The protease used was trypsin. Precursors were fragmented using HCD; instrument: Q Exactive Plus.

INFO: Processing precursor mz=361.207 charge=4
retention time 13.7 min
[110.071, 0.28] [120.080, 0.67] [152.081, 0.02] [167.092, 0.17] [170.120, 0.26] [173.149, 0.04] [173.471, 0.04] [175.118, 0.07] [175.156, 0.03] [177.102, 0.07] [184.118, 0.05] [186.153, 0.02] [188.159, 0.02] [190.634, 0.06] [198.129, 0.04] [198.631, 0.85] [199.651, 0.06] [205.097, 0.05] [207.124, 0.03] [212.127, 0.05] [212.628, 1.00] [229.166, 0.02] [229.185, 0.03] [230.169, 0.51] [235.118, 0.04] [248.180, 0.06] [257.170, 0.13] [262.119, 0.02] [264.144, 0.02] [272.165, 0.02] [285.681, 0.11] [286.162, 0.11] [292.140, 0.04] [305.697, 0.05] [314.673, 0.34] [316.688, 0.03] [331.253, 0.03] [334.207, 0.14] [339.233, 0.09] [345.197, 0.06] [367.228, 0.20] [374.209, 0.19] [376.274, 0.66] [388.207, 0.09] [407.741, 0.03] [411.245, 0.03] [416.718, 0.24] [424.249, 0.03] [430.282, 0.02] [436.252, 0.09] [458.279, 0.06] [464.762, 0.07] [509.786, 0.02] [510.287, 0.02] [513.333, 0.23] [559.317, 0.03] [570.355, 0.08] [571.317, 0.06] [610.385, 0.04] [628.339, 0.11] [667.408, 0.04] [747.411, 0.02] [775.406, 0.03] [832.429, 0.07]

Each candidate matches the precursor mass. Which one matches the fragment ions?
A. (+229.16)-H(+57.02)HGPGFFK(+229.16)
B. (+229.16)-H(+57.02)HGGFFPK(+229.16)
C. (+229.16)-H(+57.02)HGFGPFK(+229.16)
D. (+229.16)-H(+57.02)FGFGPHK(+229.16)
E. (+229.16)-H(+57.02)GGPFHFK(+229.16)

(+229.16)-H(+57.02)FGFGPHK(+229.16) (D). Matches among the b and y ions: 4 for A, 4 for B, 4 for C, 21 for D and 4 for E.

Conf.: probable, 90%
Peak assignments: 376.274 is y1; 513.333 is y2; 257.170 is y2²⁺; 610.385 is y3; 305.697 is y3²⁺; 667.408 is y4; 334.207 is y4²⁺; 407.741 is y5²⁺; 272.165 is y5³⁺; 436.252 is y6²⁺; 509.786 is y7²⁺; 424.249 is b1; 212.628 is b1²⁺; 571.317 is b2; 286.162 is b2²⁺; 628.339 is b3; 314.673 is b3²⁺; 775.406 is b4; 388.207 is b4²⁺; 832.429 is b5; 416.718 is b5²⁺; 747.411 is a4; 177.102 is internal-FG-CO; 205.097 is internal-FG; 207.124 is internal-PH-CO; 235.118 is internal-PH; 262.119 is internal-GFG; 292.140 is internal-GPH; 110.071 is Imm-H; 120.080 is Imm-F; 230.169 is intact tag; 510.287 is y7²⁺ isotope